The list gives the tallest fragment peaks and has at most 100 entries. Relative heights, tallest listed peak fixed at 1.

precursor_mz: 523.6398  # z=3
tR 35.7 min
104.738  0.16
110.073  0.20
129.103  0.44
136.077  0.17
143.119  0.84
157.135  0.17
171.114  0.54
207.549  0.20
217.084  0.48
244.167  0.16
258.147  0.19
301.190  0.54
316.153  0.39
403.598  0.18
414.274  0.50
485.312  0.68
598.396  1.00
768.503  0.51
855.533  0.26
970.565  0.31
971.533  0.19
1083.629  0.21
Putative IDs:
  AVSEVLDSGLLALGPK: 99%
Modified residues: none | Molecular formula: C70H121N17O23 | Calculated mass: 1567.8821 Da | Cleavages seen: 10 of 15 | Protein: DegT/DnrJ/EryC1/StrS aminotransferase family (DEACI_2080, A0A8S0W5I1) | Residues: 16-31 | Species: Acididesulfobacillus acetoxydans | Neutral mass: 1567.898 Da | Residues whose order the peaks leave open: A1-V2, E4-L6, G9-L10, P15-K16
Fragment annotation: 244.167 -> y2, 301.190 -> y3, 414.274 -> y4, 485.312 -> y5, 598.396 -> y6, 768.503 -> y8, 855.533 -> y9, 970.565 -> y10, 171.114 -> b2, 258.147 -> b3, 129.103 -> y1-H2O, 143.119 -> a2, 217.084 -> internal SE, 316.153 -> internal VSE

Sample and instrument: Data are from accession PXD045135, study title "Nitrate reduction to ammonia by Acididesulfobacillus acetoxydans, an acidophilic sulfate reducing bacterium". organism=Acididesulfobacillus acetoxydans. Recorded for this sample: strain: DSM 29876; material: cells; medium: anoxic basal medium with glycerol and yeast extract; time: mid-exponential phase; treatment: nitrate as electron acceptor (20 mM nitrate). The digestion used trypsin. Acquired on Orbitrap Exploris 480 with HCD.